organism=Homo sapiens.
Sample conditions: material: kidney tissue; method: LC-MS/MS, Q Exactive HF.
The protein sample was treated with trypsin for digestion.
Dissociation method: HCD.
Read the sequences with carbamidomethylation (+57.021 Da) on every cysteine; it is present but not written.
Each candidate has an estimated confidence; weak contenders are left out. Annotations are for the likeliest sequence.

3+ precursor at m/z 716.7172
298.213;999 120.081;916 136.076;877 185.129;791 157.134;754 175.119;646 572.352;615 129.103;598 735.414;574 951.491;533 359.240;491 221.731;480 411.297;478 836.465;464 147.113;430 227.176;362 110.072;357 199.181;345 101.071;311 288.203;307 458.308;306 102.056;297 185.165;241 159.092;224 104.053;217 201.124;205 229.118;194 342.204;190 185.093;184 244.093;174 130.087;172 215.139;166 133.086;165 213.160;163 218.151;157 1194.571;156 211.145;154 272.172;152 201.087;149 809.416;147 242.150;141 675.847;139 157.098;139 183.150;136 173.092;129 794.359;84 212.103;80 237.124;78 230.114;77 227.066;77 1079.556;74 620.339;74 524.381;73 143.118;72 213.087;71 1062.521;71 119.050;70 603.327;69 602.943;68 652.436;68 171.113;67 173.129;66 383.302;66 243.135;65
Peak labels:
m/z 175.119: y1
m/z 288.203: y2
m/z 359.240: y3
m/z 458.308: y4
m/z 572.352: y5
m/z 735.414: y6
m/z 836.465: y7
m/z 951.491: y8
m/z 1079.556: y9
m/z 1194.571: y10
m/z 185.129: b2
m/z 298.213: b3
m/z 411.297: b4
m/z 524.381: b5
m/z 652.436: b6
m/z 1062.521: y9-17
m/z 157.134: a2
m/z 383.302: a4
m/z 143.118: internal-VA-28
m/z 171.113: internal-VA
m/z 173.092: internal-TA
m/z 199.181: internal-IL-28
m/z 201.087: internal-AE
m/z 212.103: internal-QT-18
m/z 227.176: internal-IL
m/z 230.114: internal-QT
m/z 242.150: internal-LQ
m/z 244.093: internal-DQ
m/z 101.071: imm Q
m/z 102.056: imm E
m/z 136.076: imm Y
First choice: AILLLQTAEDQDTYNVAIR at M+1 - 90%
Molecular formula: C94H155N25O32; Theoretical neutral mass: 2146.1270 Da; Matched intensity: 61%; Bond coverage: 15 of 18; Source protein: Superkiller complex protein 3 (SKIC3, Q6PGP7); Species: Homo sapiens; Observed mass: 2147.130 Da (M+1 peak)